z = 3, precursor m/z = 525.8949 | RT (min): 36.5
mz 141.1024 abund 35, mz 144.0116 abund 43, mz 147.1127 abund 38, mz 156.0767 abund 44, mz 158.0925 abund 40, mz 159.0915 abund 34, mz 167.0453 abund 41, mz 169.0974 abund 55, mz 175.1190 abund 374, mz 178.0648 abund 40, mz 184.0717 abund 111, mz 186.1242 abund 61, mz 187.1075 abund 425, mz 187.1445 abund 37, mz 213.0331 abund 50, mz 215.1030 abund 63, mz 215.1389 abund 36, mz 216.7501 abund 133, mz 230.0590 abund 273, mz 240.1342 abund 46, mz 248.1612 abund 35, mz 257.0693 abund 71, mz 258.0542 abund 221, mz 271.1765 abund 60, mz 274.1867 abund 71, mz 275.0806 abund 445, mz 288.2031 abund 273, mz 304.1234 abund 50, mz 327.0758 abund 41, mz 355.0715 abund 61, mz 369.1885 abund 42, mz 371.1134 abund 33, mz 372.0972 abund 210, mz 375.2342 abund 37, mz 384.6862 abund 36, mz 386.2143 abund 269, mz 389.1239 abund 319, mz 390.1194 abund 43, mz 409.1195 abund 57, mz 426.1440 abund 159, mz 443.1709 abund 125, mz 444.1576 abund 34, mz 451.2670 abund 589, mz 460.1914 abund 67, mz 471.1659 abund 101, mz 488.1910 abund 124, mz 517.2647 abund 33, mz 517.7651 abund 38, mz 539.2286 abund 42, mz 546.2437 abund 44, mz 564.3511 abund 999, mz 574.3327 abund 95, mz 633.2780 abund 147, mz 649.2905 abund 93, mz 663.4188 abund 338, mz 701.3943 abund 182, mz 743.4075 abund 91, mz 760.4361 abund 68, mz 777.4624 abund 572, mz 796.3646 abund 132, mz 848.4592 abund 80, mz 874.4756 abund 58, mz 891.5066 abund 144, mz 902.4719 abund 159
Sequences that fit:
#1 DVRDYFM[Oxidation]SC[Carbamidomethyl]PNR | 99%
Modified residues: oxidation on M7 and carbamidomethylation on C9
Formula: C65H98N20O22S2
Theoretical neutral mass: 1574.6606 Da
Cleavages seen: 7 of 11
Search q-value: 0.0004
Protein's organism: Bos taurus
Precursor neutral mass: 1574.663 Da
Order not shown by the fragments: D1-V2, R3-Y5, P10-N11
Annotation: y1-NH3 at 158.0925; y1 at 175.1190; a2 at 187.1075; b2 at 215.1030; y3-NH3 at 369.1885; y3 at 386.2143; y4 at 546.2437; y5 at 633.2780; b5 at 649.2905; b6 at 796.3646
Looks chimeric with: C[Carbamidomethyl]NNVLYIR (2+), giving b2 at 275.0806; y2 at 288.2031; b3 at 389.1239; y3 at 451.2670; b4 at 488.1910; y4 at 564.3511; y5 at 663.4188; y6 at 777.4624; y7 at 891.5066

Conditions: Material from Bos taurus was analysed. Experimental condition: material: anterior pituitary; time: 21 weeks of age. Digested with trypsin. Fragmentation: HCD; instrument: Q Exactive HF.